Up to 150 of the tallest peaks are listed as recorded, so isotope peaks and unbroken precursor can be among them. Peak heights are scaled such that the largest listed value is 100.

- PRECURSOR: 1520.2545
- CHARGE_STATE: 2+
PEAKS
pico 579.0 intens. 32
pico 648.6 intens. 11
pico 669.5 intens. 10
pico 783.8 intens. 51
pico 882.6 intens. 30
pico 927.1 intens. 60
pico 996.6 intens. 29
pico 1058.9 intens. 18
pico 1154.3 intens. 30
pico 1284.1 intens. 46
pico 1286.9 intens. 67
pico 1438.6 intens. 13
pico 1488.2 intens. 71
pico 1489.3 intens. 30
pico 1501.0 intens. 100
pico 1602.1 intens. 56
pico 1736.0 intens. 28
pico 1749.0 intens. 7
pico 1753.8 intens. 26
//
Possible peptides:
1. SAQQVVAVVM(ox)DM(ox)FTDVDLLSEVLEAAAR: 90%
Modifications: oxidation on M10 and oxidation on M12
Error: +0.1 ppm
Backbone bonds with an ion: 7 of 27
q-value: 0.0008
Stretches of unproven order: S1-V8, M10-M12, D15-V16, D17-L18, L19-R28
Peaks accounted for:
1058.9  y10
1286.9  y12
1501.0  y14
1602.1  y15
1749.0  y16
783.8  b8
882.6  b9
1438.6  b13
1753.8  b16
1736.0  b16-H2O

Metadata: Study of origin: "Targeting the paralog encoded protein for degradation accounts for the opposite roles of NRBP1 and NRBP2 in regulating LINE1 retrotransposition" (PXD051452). Species sampled: Homo sapiens. Digestion: trypsin. MS2 resolution: low (0.5 m/z tolerance).